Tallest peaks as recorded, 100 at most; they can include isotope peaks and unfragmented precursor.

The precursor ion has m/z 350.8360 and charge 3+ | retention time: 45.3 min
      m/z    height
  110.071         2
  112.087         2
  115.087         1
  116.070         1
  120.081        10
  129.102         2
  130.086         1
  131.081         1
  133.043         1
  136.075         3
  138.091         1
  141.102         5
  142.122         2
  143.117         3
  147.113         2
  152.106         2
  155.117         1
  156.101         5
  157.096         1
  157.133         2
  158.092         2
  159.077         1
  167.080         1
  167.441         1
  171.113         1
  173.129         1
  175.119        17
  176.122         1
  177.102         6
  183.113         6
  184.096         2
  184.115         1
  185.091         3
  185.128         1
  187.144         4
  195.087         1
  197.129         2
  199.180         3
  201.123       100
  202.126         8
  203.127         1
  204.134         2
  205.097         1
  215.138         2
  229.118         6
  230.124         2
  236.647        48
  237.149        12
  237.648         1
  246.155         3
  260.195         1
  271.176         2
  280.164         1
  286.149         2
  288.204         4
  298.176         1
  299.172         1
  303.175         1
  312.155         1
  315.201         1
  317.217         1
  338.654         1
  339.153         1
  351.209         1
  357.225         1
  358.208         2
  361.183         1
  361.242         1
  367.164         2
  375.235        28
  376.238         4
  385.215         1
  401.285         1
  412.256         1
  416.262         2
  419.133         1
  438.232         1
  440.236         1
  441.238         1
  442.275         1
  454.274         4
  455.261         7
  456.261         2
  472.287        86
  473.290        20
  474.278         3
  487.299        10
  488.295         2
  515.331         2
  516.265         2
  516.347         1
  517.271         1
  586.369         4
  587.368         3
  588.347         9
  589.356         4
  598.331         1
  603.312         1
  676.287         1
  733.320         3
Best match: GFLGC[+57.0215]GHFR
P(correct): 90%
Modifications: carbamidomethylation on C5; Monoisotopic mass: 1049.4865 Da; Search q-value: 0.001; Protein match: Uracil-DNA glycosylase (ung, Q1LIH1); Residues: 229-237
Assigned peaks: 110.071 is Imm-H, 112.087 is Imm-R-NH3, 120.081 is Imm-F, 133.043 is Imm-C(cam), 158.092 is y1-NH3+, 175.119 is y1+, 176.122 is y1+ isotope, 177.102 is a2+, 205.097 is b2+, 338.654 is y5++, 339.153 is y5++ isotope, 367.164 is y6++, 441.238 is y3-H2O+, 516.265 is y4+, 517.271 is y4+ isotope, 676.287 is y5+, 733.320 is y6+

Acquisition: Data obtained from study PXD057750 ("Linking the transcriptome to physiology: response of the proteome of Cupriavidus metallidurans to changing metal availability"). Source species: Cupriavidus metallidurans CH34. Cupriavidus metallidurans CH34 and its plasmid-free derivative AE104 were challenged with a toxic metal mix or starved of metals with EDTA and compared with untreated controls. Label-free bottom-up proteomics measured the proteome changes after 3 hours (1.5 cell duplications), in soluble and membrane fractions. The digest was prepared with trypsin. For these measurements the instrument was Orbitrap Exploris 480 and fragmentation was done by HCD.